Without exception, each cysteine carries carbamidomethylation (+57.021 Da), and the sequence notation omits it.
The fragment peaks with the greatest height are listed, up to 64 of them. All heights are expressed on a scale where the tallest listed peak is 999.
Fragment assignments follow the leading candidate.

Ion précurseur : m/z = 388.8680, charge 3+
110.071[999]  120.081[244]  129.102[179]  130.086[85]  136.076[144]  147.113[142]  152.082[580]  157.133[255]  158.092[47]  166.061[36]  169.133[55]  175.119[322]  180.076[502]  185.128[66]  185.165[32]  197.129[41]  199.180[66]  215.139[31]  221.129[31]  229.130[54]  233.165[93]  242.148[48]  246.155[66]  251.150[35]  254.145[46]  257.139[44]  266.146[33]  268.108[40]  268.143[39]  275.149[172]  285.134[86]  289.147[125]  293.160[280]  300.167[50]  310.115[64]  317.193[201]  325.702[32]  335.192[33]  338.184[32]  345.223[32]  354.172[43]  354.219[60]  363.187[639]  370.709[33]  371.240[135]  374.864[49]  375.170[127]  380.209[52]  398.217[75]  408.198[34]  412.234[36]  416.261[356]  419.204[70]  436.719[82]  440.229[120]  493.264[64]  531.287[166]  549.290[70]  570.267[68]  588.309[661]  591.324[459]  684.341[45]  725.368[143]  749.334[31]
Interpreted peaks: 175.12 -> y1, 246.16 -> y2, 317.19 -> y3, 416.26 -> y4, 531.29 -> y5, 266.15 -> y5 2+, 588.31 -> y6, 725.37 -> y7, 363.19 -> y7 2+, 436.72 -> y8 2+, 493.26 -> y9 2+, 180.08 -> b1, 293.16 -> b2, 440.23 -> b3, 289.15 -> b4 2+, 749.33 -> b6, 375.17 -> b6 2+, 158.09 -> y1-NH3, 229.13 -> y2-NH3, 300.17 -> y3-NH3, 257.14 -> y5-H2O 2+, 275.15 -> b2-H2O, 152.08 -> a1, 412.23 -> a3, 242.15 -> int VAA, 285.13 -> int FH, 310.12 -> int HGD, 398.22 -> int LFH, 110.07 -> imm. H, 120.08 -> imm. F
Interpretation: (+42.01)-HLFHGDVAAR (85%); alternatively something else (15%)
Elemental formula: C52H77N17O14 | Calculated monoisotopic mass: 1163.5836 Da | Matched intensity: 71% | Cleavages seen: 9 of 9 | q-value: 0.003 | Observed mass: 1163.582 Da | Stretches of unproven order: none

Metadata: Conditions of this sample: run type: standard; material: synthetic tryptic peptide pool. Instrument: Orbitrap Fusion ETD; fragmentation: HCD. No biological sample was used; the peptides were synthesised.